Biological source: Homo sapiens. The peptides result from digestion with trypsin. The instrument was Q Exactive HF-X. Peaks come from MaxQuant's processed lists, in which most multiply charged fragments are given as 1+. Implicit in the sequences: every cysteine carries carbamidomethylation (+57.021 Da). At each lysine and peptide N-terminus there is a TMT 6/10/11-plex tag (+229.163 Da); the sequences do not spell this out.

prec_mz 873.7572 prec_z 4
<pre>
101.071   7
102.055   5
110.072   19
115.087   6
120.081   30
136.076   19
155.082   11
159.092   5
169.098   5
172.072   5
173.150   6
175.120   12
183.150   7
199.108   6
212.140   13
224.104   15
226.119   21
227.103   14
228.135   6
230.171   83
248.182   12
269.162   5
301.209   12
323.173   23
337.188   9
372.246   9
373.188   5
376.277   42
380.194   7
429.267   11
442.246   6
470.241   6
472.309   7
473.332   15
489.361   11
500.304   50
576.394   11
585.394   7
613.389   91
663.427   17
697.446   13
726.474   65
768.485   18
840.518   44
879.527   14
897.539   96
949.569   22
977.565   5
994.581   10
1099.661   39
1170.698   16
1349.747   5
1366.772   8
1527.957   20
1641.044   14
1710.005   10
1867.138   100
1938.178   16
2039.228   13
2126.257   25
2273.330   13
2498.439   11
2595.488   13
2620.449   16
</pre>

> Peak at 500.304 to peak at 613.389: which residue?
With a residue mass of 113.084, leucine or isoleucine (L/I) matches the gap of 113.085.

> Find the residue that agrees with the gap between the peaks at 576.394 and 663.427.
Gap 87.033: serine (S), residue mass 87.032.

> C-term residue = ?
Lysine, symbol K.

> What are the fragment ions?
376.28 y1 +K | 489.36 y2 +L | 576.39 y3 +S | 663.43 y4 +S | 1099.66 y8 | 1170.70 y9 +A | 1527.96 y10 +K | 1641.04 y11 +I | 1867.14 y13 +PE | 1938.18 y14 +A | 2039.23 y15 +T | 2126.26 y16 +S | 2273.33 y17 +F | 2498.44 y19 +PQ | 2595.49 y20 +P | 301.21 b1 +A | 372.25 b2 +A | 429.27 b3 +G | 500.30 b4 +A | 613.39 b5 +L | 726.47 b6 +L | 840.52 b7 +N | 897.54 b8 +G | 1366.77 b12 | 879.53 b8-H2O | 977.57 b9-NH3 | 1349.75 b12-NH3 | 472.31 a4 | 585.39 a5 | 155.08 int. GP | 169.10 int. AP | 172.07 int. NG | 199.11 int. PE-CO | 226.12 int. PQ | 227.10 int. PE | 228.14 int. LN | 323.17 int. PPQ | 373.19 int. PQF | 380.19 int. GPPQ | 470.24 int. PPQF | 697.45 int. PEIK | 768.49 int. PEIKA | 101.07 Q immonium | 102.06 E immonium | 120.08 F immonium | 230.17 cleaved tag

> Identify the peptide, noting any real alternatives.
AAGALLNGPPQFSTAPEIKAPEPLSSLK, probability 0.99